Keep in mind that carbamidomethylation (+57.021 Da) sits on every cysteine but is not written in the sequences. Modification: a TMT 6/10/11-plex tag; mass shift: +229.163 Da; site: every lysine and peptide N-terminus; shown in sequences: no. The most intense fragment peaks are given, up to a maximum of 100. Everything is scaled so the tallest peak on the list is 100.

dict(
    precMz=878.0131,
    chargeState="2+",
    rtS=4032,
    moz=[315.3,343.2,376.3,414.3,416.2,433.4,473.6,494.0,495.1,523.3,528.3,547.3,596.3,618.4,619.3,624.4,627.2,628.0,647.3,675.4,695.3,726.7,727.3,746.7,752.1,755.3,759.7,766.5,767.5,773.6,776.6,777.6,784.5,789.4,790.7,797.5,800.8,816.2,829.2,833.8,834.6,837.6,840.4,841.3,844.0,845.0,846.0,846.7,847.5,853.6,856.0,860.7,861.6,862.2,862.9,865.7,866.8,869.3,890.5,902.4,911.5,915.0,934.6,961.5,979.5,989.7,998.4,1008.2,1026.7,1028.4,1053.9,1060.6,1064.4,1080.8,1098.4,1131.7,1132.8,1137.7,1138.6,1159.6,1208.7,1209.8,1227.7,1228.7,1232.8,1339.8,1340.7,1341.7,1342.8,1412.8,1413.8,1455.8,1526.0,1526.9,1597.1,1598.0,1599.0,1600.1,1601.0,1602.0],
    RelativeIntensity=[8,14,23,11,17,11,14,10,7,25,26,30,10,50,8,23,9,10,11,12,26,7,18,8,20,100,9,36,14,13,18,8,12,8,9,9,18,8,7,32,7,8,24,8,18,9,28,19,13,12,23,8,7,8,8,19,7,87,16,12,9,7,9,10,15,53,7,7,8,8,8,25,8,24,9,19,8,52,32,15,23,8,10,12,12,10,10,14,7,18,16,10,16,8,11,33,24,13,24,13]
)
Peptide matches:
  IANFTNVAATFK (very high, 99%)
Modifications: only the fixed ones
Formula: C76[13C]8H133N17[15N]2O21
Calculated mass: 1754.0133 Da
Precursor mass error: -0.9 ppm
Share of listed intensity explained: 34%
Bond coverage: 11 of 11
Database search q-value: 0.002
Protein: ATP-citrate synthase (ACLY, P53396)
Precursor neutral mass: 1754.012 Da
Peptide ends: one end was not made by the enzyme
Stretches of unproven order: none
Explained peaks: 376.3 y1, 523.3 y2, 624.4 y3, 695.3 y4, 766.5 y5, 433.4 y6++, 979.5 y7, 1227.7 y9, 1341.7 y10, 1412.8 y11, 343.2 b1, 414.3 b2, 528.3 b3, 675.4 b4, 776.6 b5, 890.5 b6, 989.7 b7, 1060.6 b8, 1131.7 b9, 1232.8 b10, 315.3 a1, 647.3 a4, 869.3 precursor-H2O++, 767.5 y5 isotope, 777.6 b5 isotope, 1132.8 b9 isotope, 1342.8 y10 isotope, 1413.8 y11 isotope

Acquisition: Sample organism: Homo sapiens. Recorded for this sample: material: cells (streptavidin-enriched proximity-labeled proteins); genotype: doxycycline-inducible AT1R-APEX overexpression; extract: biotin-streptavidin enrichment; method: TMT multiplexed labeling, Orbitrap. Proteins were digested with trypsin. Fragmentation | CID. MS2 resolution: low (0.5 m/z tolerance).